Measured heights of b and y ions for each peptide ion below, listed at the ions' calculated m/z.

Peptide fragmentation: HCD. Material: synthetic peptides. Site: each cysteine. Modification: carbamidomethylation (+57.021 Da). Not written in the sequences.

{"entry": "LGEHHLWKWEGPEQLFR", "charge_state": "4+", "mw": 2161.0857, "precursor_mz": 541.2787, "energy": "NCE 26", "m_z": [171.113, 175.119, 322.187, 395.216, 435.271, 490.914, 533.928, 563.330, 574.273, 576.615, 621.653, 645.336, 664.667, 683.674, 687.341, 692.373, 800.389, 846.447, 864.418], "ab": [133, 133, 267, 200, 467, 200, 400, 400, 67, 267, 133, 200, 133, 1000, 267, 133, 267, 200, 133], "assignment": ["b2", "y1", "y2", "y6++", "y3", "b12+++", "b13+++", "y4", "b5", "b14+++", "y14+++", "y10++", "y15+++", "y16+++", "b11++", "y5", "b13++", "y7", "b14++"]}

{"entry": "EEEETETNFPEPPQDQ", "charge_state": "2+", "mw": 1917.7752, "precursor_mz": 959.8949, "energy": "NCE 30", "m_z": [147.076, 259.092, 262.103, 388.135, 390.162, 487.215, 517.178, 584.267, 618.225, 747.268, 810.363, 848.316, 957.431, 962.359, 1109.427], "ab": [30, 50, 30, 30, 10, 100, 20, 1000, 20, 20, 130, 20, 80, 20, 50], "assignment": ["y1", "b2", "y2", "b3", "y3", "y4", "b4", "y5", "b5", "b6", "y7", "b7", "y8", "b8", "b9"]}

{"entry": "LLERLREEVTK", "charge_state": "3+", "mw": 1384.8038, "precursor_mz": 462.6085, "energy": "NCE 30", "m_z": [147.113, 227.175, 248.160, 347.229, 391.256, 437.753, 455.777, 515.804, 520.298, 569.833, 580.325, 605.314, 620.356, 636.867], "ab": [390, 70, 120, 20, 30, 20, 50, 80, 920, 570, 110, 20, 1000, 130], "assignment": ["y1", "b2", "y2", "y3", "b6++", "y7++", "b7++", "y8++", "b8++", "b9++", "y9++", "y5", "b10++", "y10++"]}

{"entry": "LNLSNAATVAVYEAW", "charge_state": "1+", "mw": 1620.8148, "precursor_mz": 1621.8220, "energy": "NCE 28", "m_z": [228.134, 276.134, 613.330, 684.367, 785.415, 884.484, 955.521, 1054.589, 1217.652, 1346.695], "ab": [186, 134, 412, 557, 392, 722, 1000, 732, 196, 247], "assignment": ["b2", "y2", "b6", "b7", "b8", "b9", "b10", "b11", "b12", "b13"]}

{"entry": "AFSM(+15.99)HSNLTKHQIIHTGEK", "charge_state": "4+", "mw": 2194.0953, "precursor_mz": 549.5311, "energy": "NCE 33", "m_z": [147.113, 219.113, 286.145, 333.177, 434.225, 531.788, 571.283, 581.648, 595.836, 646.359, 659.671, 684.367, 708.693, 759.923, 797.452, 803.439, 871.968, 925.510, 1062.569], "ab": [667, 444, 333, 444, 667, 1000, 667, 333, 222, 222, 667, 556, 444, 111, 222, 556, 444, 333, 111], "assignment": ["y1", "b2", "y5++", "y3", "y4", "y9++", "y5", "y15+++", "y10++", "y11++", "y17+++", "y6", "y18+++", "y13++", "y7", "y14++", "y15++", "y8", "y9"]}

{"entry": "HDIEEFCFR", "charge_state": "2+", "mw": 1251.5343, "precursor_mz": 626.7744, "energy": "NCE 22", "m_z": [175.119, 253.093, 322.187, 366.177, 482.218, 495.220, 624.262, 629.286, 758.329, 771.331, 887.372, 931.361, 1000.456, 1078.430, 1115.483], "ab": [20, 970, 20, 260, 60, 120, 130, 200, 220, 20, 480, 40, 1000, 50, 780], "assignment": ["y1", "b2", "y2", "b3", "y3", "b4", "b5", "y4", "y5", "b6", "y6", "b7", "y7", "b8", "y8"]}